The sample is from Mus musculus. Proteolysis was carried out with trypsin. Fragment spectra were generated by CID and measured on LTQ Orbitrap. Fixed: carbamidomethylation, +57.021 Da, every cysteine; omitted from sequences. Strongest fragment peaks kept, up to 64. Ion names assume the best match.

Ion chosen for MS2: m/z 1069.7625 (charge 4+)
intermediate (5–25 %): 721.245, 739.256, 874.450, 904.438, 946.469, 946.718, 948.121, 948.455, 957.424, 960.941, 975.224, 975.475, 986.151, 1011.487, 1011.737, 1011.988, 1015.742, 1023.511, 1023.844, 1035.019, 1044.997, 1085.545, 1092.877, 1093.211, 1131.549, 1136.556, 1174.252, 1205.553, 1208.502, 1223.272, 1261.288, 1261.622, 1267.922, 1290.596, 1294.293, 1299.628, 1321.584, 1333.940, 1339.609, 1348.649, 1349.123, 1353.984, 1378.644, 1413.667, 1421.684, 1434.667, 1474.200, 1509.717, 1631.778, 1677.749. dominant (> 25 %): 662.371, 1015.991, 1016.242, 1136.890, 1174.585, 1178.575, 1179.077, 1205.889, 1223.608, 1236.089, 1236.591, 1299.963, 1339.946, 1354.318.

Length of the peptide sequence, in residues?
37 residues in total.

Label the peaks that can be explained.
662.37,y6
874.45,y8
1035.02,y18++
1085.55,y19++
1178.58,y21++
1236.09,y22++
1421.68,y25++
948.12,y25+++
1023.51,y27+++
1092.88,y29+++
1136.56,y30+++
1174.25,y31+++
1223.27,y32+++
1261.29,y33+++
1299.63,y34+++
1353.98,y35+++
1015.74,y35++++
1208.50,b10
1321.58,b11
1434.67,b12
1677.75,b14
960.94,b16++
1205.55,b31+++
1339.61,b35+++
739.26,b6-NH3
948.46,y25+++ isotope
1015.99,y35++++ isotope
1016.24,y35++++ 2nd isotope
1023.84,y27+++ isotope
1093.21,y29+++ isotope
1136.89,y30+++ isotope
1174.59,y31+++ isotope
1179.08,y21++ isotope
1205.89,b31+++ isotope
1236.59,y22++ isotope
1261.62,y33+++ isotope
1339.95,b35+++ isotope

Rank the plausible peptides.
TDYDNFLMAHLINEKDGETFQLMGLYGREPDLSSDIK
P(correct): 0.99